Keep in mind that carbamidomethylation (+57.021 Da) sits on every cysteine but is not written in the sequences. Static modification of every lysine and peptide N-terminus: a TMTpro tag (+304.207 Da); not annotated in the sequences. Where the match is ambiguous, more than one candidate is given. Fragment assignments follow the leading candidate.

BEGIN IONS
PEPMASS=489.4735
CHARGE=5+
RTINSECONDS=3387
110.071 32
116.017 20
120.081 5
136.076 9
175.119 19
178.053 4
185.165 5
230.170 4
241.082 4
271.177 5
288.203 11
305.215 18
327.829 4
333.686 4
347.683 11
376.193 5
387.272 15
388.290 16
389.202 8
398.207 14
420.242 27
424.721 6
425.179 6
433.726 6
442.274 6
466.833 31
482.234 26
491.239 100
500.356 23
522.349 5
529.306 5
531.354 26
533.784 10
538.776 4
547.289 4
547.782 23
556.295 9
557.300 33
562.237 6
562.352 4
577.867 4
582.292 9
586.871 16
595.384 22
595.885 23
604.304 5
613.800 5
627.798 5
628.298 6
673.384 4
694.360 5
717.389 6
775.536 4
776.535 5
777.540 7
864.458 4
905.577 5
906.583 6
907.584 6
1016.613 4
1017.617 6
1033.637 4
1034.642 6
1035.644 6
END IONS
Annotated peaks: 175.12 -> y1 | 288.20 -> y2 | 387.27 -> y3 | 500.36 -> y4 | 466.83 -> y5++ | 531.35 -> y6++ | 595.38 -> y7++ | 420.24 -> b1 | 557.30 -> b2 | 694.36 -> b3 | 347.68 -> b3++ | 398.21 -> b4++ | 433.73 -> b5++ | 491.24 -> b6++ | 327.83 -> b6+++ | 547.78 -> b7++ | 627.80 -> b8++ | 271.18 -> y2-NH3 | 522.35 -> y6-H2O++ | 586.87 -> y7-NH3++ | 389.20 -> b4-H2O++ | 424.72 -> b5-H2O++ | 482.23 -> b6-H2O++ | 538.78 -> b7-H2O++ | 529.31 -> a2 | 425.18 -> int HTAD | 562.35 -> int EK | 110.07 -> H immonium | 305.22 -> tag ion | 595.89 -> y7++ M+1 | 628.30 -> b8++ M+1
Best hit: DHHTADLCQEKLVLR
Certainty: secure, 99%
PTMs: only the fixed ones
Calculated monoisotopic mass: 2442.3299 Da
Precursor error: +0.5 ppm
Backbone bonds with an ion: 14 of 14
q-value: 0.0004
From protein: Protein-glutamine gamma-glutamyltransferase 2 (Tgm2, P21981)
Residues: 20-34
Neutral mass: 2442.331 Da
Stretches of unproven order: none

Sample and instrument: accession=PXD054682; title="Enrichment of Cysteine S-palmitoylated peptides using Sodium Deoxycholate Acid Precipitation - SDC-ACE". Species in the dataset: Acyrthosiphon pisum and Mus musculus. Digestion of the proteins employed trypsin. Precursor fragmentation: HCD.